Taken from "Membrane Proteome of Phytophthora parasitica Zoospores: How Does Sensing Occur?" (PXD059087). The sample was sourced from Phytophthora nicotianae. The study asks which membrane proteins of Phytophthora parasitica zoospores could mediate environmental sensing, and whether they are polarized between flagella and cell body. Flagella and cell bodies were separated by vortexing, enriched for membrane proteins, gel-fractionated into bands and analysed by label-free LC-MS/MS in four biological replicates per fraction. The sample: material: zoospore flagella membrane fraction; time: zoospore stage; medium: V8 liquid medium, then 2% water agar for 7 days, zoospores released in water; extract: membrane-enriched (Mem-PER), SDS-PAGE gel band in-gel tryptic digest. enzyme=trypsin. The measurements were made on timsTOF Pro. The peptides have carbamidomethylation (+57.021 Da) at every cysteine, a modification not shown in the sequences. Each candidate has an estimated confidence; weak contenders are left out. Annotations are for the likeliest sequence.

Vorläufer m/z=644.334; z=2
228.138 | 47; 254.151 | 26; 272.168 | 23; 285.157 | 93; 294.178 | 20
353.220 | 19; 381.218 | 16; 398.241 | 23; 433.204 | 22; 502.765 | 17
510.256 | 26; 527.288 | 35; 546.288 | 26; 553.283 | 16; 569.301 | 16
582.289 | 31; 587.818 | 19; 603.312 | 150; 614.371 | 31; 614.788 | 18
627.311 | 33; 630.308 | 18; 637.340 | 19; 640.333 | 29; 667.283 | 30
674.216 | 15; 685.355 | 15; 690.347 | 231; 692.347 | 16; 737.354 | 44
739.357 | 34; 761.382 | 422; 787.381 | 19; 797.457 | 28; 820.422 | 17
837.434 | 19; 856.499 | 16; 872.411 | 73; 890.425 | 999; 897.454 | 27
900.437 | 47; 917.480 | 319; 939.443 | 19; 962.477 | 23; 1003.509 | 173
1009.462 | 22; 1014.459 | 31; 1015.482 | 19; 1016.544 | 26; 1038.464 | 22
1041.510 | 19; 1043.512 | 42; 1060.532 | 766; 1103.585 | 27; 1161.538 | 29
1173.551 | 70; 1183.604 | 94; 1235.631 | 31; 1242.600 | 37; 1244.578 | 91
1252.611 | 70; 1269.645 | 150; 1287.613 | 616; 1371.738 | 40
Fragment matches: 433.204 is y3+ +EER, 546.288 is y4+ +L, 603.312 is y5+ +G, 690.347 is y6+ +S, 761.382 is y7+ +A, 890.425 is y8+ +E, 1003.509 is y9+ +I, 1060.532 is y10+ +G, 228.138 is b2+ +NL, 285.157 is b3+ +G, 398.241 is b4+ +I, 527.288 is b5+ +E, 685.355 is b7+ +AS, 872.411 is y8-H2O+, 1043.512 is y10-NH3+, 381.218 is b4-NH3+, 510.256 is b5-NH3+
Hits: {"NLGIEASGLEER": "99%"}
Chemical formula: C53H90N16O21
Cleavages seen: 8 of 11
Measured neutral mass: 1286.653 Da